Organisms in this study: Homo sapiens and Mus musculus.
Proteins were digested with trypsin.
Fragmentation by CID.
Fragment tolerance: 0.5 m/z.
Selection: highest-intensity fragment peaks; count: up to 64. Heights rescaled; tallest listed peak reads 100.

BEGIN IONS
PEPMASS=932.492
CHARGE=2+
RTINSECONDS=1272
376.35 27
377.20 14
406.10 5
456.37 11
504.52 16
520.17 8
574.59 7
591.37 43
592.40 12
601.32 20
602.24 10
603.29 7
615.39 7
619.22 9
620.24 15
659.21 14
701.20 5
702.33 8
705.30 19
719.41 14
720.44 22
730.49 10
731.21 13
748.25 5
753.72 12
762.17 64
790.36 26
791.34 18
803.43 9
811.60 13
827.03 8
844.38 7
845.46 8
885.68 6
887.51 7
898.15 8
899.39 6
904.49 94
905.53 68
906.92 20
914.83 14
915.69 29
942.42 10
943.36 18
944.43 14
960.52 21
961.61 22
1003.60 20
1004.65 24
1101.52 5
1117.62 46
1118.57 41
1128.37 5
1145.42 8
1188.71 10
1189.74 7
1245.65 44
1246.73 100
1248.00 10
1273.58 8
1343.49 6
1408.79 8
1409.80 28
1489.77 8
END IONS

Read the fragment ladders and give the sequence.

The uncharged mass of the precursor at m/z 932.492 (2+) is 1862.969 Da.

y series, read from the C-terminus, starting from water plus a proton (19.018):
y1 376.35: +357.33 = K(+229.16)
y3 591.37: +215.02 = perhaps N + T, or Q + S (order unknown)
y4 719.41: +128.04 = Q
y5 790.36: +70.95 = A
y6 904.49: +114.13 = N
y7 1003.60: +99.11 = V
y8 1117.62: +114.02 = N
y9 1188.71: +71.09 = A
y10 1245.65: +56.94 = G
y11 1408.79: +163.14 = Y
From: last y ion; to: whole peptide (MH+); difference: 455.19 = residues not identified by this step

b series read N-terminus first; origin at a proton (1.007):
b? 456.37: +455.36 = residues not identified by this step
b? 619.22: +162.85 = Y
b? 960.52: +341.30 = residues not identified by this step
b? 1145.42: +184.90 = perhaps A + N, or G + Q (order unknown)
b? 1273.58: +128.16 = Q
Mass difference, last b ion to MH+ minus H2O: 572.39 = residues not identified by this step

Result: [gap 455.36]YGANVNAQ[gap 215.02]K[TMT6plex], incomplete where a mass is shown.

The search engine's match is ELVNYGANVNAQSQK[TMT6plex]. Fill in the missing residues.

455.36 Da is ELVN, whose residues add up to 455.238.
215.02 Da is SQ, whose residues add up to 215.091.
Calculated mass 1862.969 Da; observed 1862.969 Da.

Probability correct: 99%
Fragment assignments: y1 (376.35), b4 (456.37), y3 (591.37), y3 13C (592.40), b5-H2O (601.32), b5 (619.22), b6-NH3 (659.21), y4-NH3 (702.33), y4 (719.41), y12++ (762.17), y5 (790.36), y13++ (811.60), b8-NH3 (844.38), y6-NH3 (887.51), y6 (904.49), y6 13C (905.53), b9-H2O (942.42), b9 (960.52), y7 (1003.60), y8 (1117.62), y8 13C (1118.57), b11 (1145.42), y9 (1188.71), y9 13C (1189.74), y10 (1245.65), b12 (1273.58), b13-NH3 (1343.49), y11 (1408.79)